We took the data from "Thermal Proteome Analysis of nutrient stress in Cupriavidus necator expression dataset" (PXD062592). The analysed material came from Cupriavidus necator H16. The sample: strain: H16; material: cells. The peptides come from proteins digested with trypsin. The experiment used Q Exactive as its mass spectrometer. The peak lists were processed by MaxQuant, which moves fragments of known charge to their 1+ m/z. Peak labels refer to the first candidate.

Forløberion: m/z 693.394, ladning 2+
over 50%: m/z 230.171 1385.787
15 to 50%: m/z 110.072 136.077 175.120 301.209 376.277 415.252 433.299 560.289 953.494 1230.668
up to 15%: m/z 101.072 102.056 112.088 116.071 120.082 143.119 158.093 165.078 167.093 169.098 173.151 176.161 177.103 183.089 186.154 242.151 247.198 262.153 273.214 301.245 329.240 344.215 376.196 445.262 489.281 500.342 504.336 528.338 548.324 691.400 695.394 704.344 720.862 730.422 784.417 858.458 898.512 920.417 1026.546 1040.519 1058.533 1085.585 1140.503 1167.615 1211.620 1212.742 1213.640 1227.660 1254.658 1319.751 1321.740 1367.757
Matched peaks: 376.28: y1 +K[TMT6plex], 433.30: y2 +G, 548.32: y3 +D, 695.39: y4 +F, 858.46: y5 +Y, 1085.59: y7 +NL, 301.21: b1 +[TMT6plex]-A, 415.25: b2 +N, 528.34: b3 +L, 691.40: b4 +Y, 953.49: b6 +FD, 273.21: a1, 500.34: a3, 1385.79: p, 120.08: Imm-F, 136.08: Imm-Y, 230.17: tag ion
Rank 1: [TMT6plex]-ANLYFDGK[TMT6plex]
Chance of being right: 99%
Modified residues: a TMT 6/10/11-plex tag on the N-terminus and a TMT 6/10/11-plex tag on K8
Elemental formula: C59[13C]8H102N12[15N]2O17
Calculated monoisotopic mass: 1384.7756 Da
Explained intensity: 50%
Cleavages seen: 7 of 7
Protein: Pyrimidine/purine nucleoside phosphorylase (ppnP, Q0K784)
Position in protein: 15-22
Taxon: Cupriavidus necator
Measured neutral mass: 1384.773 Da